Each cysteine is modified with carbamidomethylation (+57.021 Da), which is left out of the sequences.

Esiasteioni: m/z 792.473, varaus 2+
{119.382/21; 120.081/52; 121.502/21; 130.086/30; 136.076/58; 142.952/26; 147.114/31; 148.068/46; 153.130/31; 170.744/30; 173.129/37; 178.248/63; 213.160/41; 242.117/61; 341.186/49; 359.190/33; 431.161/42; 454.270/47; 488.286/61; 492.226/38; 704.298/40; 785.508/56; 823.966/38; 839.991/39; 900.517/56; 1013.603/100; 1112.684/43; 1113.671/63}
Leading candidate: TGTVLVLDALLNQVK
Conf.: 0.90
Calculated mass: 1582.9294 Da
Share of listed intensity explained: 44%
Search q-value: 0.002
Protein: Tyrosine-protein phosphatase non-receptor type ptp-2 (ptp-2, G5EC24)
Protein's organism: Caenorhabditis elegans
Precursor neutral mass: 1582.931 Da
Order not fixed by the main ion series: T1-V4, D8-L11, N12-V14
Fragment assignments:
130.086 → y1-NH3
147.114 → y1
213.160 → internal-VL
242.117 → b3-H2O
341.186 → b4-H2O
359.190 → b4
454.270 → b5-H2O
488.286 → y4
900.517 → y8
1013.603 → y9
1112.684 → y10

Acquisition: Origin (species): Caenorhabditis elegans. The sample: material: whole body; genotype: wild type; treatment: Pseudomonas lurida MYb11; time: 12 h post L4 (young adult); medium: peptone-free medium plates. Digestion protease: trypsin. Which instrument and fragmentation? Orbitrap Fusion Lumos and HCD.